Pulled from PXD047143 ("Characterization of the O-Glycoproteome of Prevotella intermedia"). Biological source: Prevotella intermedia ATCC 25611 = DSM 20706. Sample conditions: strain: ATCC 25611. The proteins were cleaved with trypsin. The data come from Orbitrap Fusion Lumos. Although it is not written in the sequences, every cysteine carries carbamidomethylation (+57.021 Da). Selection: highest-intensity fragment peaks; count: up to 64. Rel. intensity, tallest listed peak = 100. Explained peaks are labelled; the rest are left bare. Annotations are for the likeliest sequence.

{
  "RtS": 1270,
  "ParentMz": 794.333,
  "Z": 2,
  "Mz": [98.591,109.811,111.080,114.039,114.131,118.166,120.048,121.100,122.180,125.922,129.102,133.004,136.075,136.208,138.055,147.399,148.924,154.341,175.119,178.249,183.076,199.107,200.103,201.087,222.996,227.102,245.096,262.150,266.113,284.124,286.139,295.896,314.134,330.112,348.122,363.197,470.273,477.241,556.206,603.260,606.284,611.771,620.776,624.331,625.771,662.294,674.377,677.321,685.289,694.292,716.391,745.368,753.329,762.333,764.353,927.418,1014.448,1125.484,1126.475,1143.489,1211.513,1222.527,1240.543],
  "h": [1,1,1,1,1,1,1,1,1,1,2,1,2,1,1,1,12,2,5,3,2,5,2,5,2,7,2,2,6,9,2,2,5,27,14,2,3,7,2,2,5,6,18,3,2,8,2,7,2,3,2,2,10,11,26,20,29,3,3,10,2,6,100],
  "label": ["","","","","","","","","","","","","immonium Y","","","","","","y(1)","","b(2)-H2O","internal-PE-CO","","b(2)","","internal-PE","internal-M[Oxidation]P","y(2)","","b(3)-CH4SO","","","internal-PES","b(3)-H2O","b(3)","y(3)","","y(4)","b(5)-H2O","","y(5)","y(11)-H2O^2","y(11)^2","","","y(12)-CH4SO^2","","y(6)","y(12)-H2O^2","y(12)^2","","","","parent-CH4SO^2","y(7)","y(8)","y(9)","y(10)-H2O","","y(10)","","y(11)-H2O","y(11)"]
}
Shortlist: {"EAM[Oxidation]PESYSAENTSR": "99%"}
Mods: oxidation on M3; Formula: C63H98N18O28S; Share of listed intensity explained: 82%